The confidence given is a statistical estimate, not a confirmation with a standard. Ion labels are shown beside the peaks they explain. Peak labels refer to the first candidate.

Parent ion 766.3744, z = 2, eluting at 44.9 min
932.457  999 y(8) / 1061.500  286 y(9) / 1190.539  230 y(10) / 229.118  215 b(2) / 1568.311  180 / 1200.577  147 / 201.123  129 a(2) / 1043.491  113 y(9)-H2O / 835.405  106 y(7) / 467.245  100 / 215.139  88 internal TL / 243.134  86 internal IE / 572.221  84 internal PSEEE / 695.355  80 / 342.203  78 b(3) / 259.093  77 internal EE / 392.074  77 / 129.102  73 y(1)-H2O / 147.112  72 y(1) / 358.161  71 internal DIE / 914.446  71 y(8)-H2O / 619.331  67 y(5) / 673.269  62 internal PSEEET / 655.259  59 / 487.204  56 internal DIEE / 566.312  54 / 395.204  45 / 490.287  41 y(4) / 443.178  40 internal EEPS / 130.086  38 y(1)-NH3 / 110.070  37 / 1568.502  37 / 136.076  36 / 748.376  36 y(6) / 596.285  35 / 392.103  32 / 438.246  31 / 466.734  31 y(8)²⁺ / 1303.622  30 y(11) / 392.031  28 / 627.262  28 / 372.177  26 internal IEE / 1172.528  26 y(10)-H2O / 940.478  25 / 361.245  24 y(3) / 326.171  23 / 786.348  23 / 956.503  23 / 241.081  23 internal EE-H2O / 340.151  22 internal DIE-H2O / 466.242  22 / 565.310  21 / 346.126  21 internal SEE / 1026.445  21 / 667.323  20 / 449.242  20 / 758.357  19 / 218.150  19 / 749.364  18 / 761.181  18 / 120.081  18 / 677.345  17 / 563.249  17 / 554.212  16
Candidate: IDIEEPSEEETLK, high, 99%
Elemental formula: C65H106N14O28
Monoisotopic mass: 1530.7301 Da
Backbone bonds with an ion: 10 of 12
Protein: ATP-dependent Clp protease ATP-binding subunit ClpA (clpA, A0A0B7GUL5)
Protein positions: 381-393
Neutral mass: 1530.734 Da
Residues whose order the peaks leave open: I1-D2, T11-L12

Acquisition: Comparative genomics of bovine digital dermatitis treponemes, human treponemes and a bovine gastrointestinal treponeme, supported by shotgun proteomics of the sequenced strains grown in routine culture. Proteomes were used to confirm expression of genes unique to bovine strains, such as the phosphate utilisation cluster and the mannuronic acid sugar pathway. Recorded for this sample: organism: Treponema phagedenis; material: cell pellet. The sample was digested using trypsin. Instrument: Q Exactive.